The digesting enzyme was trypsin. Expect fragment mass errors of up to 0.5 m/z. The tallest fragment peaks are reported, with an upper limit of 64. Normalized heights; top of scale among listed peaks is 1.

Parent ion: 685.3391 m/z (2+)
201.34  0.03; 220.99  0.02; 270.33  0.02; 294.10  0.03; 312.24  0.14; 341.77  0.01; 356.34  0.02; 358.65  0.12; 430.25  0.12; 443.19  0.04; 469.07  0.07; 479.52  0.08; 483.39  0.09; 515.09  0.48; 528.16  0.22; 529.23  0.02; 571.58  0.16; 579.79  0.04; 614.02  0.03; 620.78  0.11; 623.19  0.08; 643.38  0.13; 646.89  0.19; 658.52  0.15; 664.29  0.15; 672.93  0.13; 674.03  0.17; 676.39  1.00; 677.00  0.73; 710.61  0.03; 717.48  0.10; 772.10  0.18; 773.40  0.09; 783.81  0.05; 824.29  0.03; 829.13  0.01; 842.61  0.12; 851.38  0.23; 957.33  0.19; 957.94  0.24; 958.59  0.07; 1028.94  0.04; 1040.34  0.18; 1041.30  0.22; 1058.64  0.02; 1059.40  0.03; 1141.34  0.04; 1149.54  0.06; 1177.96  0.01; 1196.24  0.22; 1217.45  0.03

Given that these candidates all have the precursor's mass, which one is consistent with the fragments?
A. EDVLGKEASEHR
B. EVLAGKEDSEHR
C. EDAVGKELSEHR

EVLAGKEDSEHR, labeled B. Matched fragment ions of the b and y series: 5 for A, 14 for B and 5 for C.

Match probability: 99%
Marked peaks:
- 294.10: y2-18
- 312.24: y2
- 479.52: y8^2+
- 515.09: y9^2+
- 528.16: y4
- 529.23: y4 M+1
- 571.58: y10^2+
- 620.78: y11^2+
- 643.38: y5
- 676.39: precursor-18^2+
- 772.10: y6
- 824.29: b8-18
- 842.61: b8
- 957.33: y8
- 1040.34: b10-18